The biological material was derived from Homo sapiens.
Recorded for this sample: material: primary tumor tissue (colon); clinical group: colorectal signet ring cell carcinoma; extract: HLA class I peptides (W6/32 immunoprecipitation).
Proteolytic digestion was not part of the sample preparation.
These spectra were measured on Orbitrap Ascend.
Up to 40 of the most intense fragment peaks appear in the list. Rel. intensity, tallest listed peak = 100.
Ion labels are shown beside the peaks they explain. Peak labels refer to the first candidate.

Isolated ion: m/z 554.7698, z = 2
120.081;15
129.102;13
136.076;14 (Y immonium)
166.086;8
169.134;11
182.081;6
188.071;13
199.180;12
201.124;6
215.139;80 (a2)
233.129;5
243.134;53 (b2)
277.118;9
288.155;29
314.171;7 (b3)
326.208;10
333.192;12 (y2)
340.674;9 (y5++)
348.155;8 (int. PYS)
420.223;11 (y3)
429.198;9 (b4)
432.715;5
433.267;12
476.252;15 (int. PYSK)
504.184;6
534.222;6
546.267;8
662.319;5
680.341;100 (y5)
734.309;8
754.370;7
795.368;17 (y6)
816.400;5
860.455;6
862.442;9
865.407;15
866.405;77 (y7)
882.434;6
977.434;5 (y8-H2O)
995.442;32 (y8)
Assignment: LEADPYSKW
Probability correct: 99%
Precursor mass error: +1.2 ppm
Protein: Serine-protein kinase ATM (ATM, Q13315)
Location: 1050-1058
Organism: Homo sapiens
Measured neutral mass: 1107.525 Da
Residues the ladder does not order: P5-Y6, K8-W9